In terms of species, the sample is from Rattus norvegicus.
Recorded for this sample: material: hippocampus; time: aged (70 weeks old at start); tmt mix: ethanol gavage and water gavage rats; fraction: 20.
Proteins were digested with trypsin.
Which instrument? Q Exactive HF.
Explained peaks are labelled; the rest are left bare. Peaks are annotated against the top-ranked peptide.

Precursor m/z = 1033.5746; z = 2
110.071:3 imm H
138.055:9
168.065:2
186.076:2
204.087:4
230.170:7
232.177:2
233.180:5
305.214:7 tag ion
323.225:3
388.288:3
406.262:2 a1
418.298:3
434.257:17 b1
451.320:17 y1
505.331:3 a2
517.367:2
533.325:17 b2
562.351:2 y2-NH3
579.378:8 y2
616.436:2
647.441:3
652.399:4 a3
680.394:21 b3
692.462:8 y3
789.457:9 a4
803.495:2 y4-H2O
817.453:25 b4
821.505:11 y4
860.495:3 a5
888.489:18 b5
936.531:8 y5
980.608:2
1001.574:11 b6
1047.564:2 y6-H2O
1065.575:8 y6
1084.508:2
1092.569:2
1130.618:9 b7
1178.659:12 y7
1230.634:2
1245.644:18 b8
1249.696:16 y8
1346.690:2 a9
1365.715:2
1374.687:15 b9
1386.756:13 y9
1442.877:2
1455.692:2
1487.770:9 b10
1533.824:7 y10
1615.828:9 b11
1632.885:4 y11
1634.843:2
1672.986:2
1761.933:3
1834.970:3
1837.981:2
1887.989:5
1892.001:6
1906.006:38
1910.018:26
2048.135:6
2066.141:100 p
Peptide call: (tmtpro)-EVFHALEDELQK(tmtpro)
Match confidence: secure
Modified residues: a TMTpro tag on the N-terminus and a TMTpro tag on K12
Molecular formula: C81[13C]14H150N18[15N]4O28
Cleavages seen: 11 of 11
Protein's organism: Rattus norvegicus